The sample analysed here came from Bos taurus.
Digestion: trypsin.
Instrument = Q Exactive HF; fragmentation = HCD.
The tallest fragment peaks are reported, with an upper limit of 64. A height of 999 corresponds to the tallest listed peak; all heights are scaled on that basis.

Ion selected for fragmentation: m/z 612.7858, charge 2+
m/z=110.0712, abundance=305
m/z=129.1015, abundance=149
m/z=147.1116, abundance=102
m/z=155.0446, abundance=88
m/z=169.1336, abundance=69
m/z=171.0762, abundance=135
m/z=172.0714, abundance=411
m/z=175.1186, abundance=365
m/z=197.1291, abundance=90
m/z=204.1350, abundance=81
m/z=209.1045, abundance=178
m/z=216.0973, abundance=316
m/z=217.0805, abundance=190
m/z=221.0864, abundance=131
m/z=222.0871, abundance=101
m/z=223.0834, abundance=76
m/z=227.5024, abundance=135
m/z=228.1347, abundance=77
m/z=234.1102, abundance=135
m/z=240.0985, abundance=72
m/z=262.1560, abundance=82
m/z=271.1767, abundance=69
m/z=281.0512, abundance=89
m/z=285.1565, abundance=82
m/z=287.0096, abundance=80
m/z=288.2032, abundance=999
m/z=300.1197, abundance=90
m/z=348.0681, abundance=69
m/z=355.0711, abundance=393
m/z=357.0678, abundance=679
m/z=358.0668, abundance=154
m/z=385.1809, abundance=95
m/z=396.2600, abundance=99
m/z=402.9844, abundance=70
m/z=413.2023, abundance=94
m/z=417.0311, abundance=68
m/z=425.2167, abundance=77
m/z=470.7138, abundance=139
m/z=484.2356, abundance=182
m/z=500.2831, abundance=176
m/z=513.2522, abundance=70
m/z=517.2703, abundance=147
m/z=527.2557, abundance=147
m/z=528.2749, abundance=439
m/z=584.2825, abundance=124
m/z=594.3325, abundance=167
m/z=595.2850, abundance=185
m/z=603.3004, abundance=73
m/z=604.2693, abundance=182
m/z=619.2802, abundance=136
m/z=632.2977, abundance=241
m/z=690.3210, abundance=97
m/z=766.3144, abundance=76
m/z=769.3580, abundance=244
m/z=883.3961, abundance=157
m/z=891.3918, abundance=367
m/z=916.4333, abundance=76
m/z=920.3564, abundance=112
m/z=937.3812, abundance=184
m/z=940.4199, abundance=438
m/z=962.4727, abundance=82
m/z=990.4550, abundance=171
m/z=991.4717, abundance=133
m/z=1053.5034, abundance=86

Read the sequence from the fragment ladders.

For the precursor at m/z 612.7858 in charge state 2+, the neutral mass is 1223.557 Da.

Reading the y ions from the C-terminus, with water plus a proton (19.018) as the start:
y1 175.1186: +156.1008 = R
y2 288.2032: +113.0846 = L/I
y4 517.2703: +229.0671 = possibly D + N
y5 632.2977: +115.0274 = D
y6 769.3580: +137.0603 = H
y7 883.3961: +114.0381 = N
y8 940.4199: +57.0238 = G
y9 1053.5034: +113.0835 = L/I
Subtracting the last y ion from MH+: 171.06 = possibly G + N

Beginning at a proton (1.007), read the b ions from the N-terminus:
b2 172.0714: +171.0641 = possibly G + N
b3 285.1565: +113.0851 = L/I
b ion 937.3812: +652.2247 = an open gap
From the final b ion to the full peptide (MH+, water subtracted): 269.17 = possibly L/I + R

Partial sequence: (171.0641 Da)LGNHD(229.0671 Da)LR. Any L could be I.

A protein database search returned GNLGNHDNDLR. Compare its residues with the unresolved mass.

171.0641 Da is GN, whose residues add up to 171.064.
229.0671 Da is ND, whose residues add up to 229.070.
Whole peptide: calculated 1223.564 Da, measured 1223.557.

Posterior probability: 99%
Marked peaks:
- y2+, 288.2032
- y8+, 940.4199
- b2+, 172.0714
- y1+, 175.1186
- imm. H, 110.0712
- y6+, 769.3580
- y5+, 632.2977
- b9+, 937.3812
- parent-NH3++, 604.2693
- y7+, 883.3961
- y9++, 527.2557
- y4+, 517.2703
- y8++, 470.7138
- y10++, 584.2825
- b9-NH3+, 920.3564
- y6++, 385.1809
- b2-NH3+, 155.0446
- y9+, 1053.5034
- b3+, 285.1565
- int NL, 228.1347
- y2-NH3+, 271.1767